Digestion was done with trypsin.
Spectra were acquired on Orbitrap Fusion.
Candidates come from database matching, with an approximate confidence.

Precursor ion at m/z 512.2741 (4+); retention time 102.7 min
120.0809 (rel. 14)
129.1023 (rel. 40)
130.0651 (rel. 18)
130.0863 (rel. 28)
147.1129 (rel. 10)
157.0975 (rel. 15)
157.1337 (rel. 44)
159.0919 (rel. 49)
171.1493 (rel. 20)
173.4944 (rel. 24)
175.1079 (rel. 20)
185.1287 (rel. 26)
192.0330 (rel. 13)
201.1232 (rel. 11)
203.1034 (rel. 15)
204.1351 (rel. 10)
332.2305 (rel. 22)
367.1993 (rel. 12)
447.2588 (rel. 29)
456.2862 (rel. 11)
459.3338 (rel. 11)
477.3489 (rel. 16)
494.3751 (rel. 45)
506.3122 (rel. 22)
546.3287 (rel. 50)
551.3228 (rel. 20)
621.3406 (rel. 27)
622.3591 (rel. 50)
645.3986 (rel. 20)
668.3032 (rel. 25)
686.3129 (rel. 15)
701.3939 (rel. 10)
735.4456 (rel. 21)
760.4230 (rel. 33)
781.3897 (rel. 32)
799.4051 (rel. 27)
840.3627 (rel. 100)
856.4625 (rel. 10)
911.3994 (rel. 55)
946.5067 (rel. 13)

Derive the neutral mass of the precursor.
2045.067 Da, where the mass equals 4 times (m/z − 1.00728).

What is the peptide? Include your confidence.
TTDDIVKVEVWDVVDKGK
Est. probability: 99%
Could also be: none

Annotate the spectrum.
147.1129	y1 +K
204.1351	y2 +G
332.2305	y3 +K
447.2588	y4 +D
546.3287	y5 +V
645.3986	y6 +V
760.4230	y7 +D
946.5067	y8 +W
701.3939	y12²⁺
203.1034	b2 +TT
129.1023	y1-H2O
130.0863	y1-NH3
856.4625	y15-NH3²⁺
175.1079	a2
456.2862	int. DIVK
159.0919	imm. W